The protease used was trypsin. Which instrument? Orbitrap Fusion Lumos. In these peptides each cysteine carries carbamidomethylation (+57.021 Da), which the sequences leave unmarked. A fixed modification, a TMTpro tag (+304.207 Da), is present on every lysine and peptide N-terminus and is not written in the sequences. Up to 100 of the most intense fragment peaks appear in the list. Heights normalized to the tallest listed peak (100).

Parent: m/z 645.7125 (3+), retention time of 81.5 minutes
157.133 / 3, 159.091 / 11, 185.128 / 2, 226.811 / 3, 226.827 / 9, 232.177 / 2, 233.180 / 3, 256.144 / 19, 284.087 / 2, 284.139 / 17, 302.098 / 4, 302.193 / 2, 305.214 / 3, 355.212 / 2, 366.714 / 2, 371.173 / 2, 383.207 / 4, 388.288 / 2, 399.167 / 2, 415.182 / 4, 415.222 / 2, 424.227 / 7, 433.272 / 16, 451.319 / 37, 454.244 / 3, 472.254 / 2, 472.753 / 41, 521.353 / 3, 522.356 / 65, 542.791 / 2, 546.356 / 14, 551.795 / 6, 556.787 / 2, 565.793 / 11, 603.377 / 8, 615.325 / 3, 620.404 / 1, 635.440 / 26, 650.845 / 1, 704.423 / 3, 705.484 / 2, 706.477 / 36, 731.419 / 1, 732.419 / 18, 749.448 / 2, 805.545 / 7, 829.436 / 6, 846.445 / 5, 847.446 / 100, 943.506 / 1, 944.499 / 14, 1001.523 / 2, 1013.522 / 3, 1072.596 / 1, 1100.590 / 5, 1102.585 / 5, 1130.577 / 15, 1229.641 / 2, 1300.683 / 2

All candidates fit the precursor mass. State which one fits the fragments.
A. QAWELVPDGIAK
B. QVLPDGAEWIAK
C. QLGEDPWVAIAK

Answer: C (QLGEDPWVAIAK).

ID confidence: 99%
Fragment annotation: 451.32: y_1 +K, 522.36: y_2 +A, 635.44: y_3 +I, 706.48: y_4 +A, 805.55: y_5 +V, 433.27: b_1 +Q, 546.36: b_2 +L, 603.38: b_3 +G, 732.42: b_4 +E, 847.45: b_5 +D, 944.50: b_6 +P, 1130.58: b_7 +W, 1229.64: b_8 +V, 1300.68: b_9 +A, 829.44: b_5-H2O, 704.42: a_4, 1102.59: a_7, 157.13: AI-CO internal, 185.13: AI internal, 256.14: PW-CO internal, 284.09: GED-H2O internal, 284.14: PW internal, 302.10: GED internal, 383.21: PWV internal, 399.17: DPW internal, 415.18: LGED internal, 454.24: PWVA internal, 159.09: imm. W, 305.21: cleaved tag